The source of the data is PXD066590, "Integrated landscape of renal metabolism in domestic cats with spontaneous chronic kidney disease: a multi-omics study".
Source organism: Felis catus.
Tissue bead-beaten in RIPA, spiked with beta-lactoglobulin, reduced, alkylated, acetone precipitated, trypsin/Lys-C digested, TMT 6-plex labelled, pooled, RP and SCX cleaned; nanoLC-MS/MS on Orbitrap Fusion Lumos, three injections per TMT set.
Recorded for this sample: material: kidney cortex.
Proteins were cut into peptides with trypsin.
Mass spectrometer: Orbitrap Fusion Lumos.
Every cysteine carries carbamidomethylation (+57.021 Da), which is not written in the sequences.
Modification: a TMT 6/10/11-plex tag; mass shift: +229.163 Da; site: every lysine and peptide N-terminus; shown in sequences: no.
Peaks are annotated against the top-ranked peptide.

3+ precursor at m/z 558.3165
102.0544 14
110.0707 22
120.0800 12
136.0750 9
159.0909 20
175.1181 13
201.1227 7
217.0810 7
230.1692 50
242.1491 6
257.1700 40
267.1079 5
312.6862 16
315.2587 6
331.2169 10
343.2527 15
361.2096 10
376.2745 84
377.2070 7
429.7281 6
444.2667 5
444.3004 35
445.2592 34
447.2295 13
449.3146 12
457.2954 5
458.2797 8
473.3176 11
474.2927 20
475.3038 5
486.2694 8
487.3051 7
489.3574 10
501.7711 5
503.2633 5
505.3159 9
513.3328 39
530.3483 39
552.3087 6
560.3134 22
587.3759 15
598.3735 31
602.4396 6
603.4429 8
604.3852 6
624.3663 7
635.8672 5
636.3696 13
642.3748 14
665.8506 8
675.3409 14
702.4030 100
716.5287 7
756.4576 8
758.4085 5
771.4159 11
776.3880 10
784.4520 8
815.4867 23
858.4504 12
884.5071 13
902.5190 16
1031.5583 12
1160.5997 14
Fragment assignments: 702.4030 b4, 376.2745 y1, 230.1692 tag ion, 257.1700 y2²⁺, 513.3328 y2, 815.4867 b5, 110.0707 Imm-H, 474.2927 b2, 312.6862 y3-H2O²⁺, 902.5190 b6, 587.3759 b3, 642.3748 y3, 1160.5997 b8, 102.0544 Imm-E, 884.5071 b6-H2O, 1031.5583 b7, 858.4504 y5, 771.4159 y4, 361.2096 b1, 486.2694 y6²⁺, 624.3663 y3-H2O, 377.2070 y4-H2O²⁺, 217.0810 internal-SE, 201.1227 internal-LS, 429.7281 y5²⁺, 552.3087 precursor-H2O³⁺, 267.1079 internal-EH
Best candidate: MLLDLSEEHK
How sure: 99%
Monoisotopic mass: 1671.9271 Da
Precursor mass error: +0.3 ppm
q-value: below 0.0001
From protein: COMM domain containing 2 (COMMD2, A0ABI7Y8C0)
Organism: Felis catus
Likely co-fragmented peptide: TLPGWNTDISNAR (3+), giving 175.1181 y1, 444.3004 b2, 447.2295 y4, 560.3134 y5, 598.3735 b4, 675.3409 y6, 776.3880 y7, 784.4520 b5